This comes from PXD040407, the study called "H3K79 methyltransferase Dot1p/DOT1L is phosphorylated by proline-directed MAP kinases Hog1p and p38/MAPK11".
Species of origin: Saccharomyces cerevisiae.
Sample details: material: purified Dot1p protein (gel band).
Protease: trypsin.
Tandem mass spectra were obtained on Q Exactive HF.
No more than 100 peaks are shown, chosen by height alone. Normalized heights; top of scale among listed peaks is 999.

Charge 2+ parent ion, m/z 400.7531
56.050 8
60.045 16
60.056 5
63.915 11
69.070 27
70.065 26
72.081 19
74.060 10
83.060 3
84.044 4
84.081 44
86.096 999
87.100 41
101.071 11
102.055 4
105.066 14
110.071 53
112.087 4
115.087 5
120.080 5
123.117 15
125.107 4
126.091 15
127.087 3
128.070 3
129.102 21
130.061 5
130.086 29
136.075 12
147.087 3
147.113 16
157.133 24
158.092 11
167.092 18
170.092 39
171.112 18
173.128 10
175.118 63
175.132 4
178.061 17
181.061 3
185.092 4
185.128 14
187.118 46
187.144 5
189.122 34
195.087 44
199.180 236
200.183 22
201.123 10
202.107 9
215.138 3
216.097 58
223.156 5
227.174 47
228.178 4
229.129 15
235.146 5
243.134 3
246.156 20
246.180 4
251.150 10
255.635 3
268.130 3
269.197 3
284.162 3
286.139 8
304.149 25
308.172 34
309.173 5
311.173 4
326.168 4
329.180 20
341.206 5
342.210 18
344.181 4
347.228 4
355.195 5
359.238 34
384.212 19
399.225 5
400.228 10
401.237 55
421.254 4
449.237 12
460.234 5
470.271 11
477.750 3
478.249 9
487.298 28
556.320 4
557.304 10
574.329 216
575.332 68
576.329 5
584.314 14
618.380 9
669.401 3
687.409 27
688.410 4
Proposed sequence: LLSQIAR - near certain
Calculated monoisotopic mass: 799.4916 Da
Mass error: +0.1 ppm
Intensity explained: 70%
Cleavages seen: 6 of 6
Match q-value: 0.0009
Taxon: Saccharomyces cerevisiae
Neutral mass: 799.492 Da
Peak assignments:
86.096,imm(L/I)
199.180,a2
574.329,y5
575.332,y5 13C
175.118,y1
216.097,int SQ
227.174,b2
87.100,imm(L/I) 13C
359.238,y3
487.298,y4
687.409,y6
157.133,int IA-28
200.183,a2 13C
246.156,y2
329.180,int LSQ
342.210,y3-17
60.045,imm(S)
229.129,y2-17
185.128,int IA
158.092,y1-17
470.271,y4-17
101.071,imm(Q)
173.128,int LS-28
201.123,int LS
557.304,y5-17
311.173,int LSQ-18
228.178,b2 13C
688.410,y6 13C
556.320,y5-18
112.087,imm(R-17)
84.044,imm(Q-17)
669.401,y6-18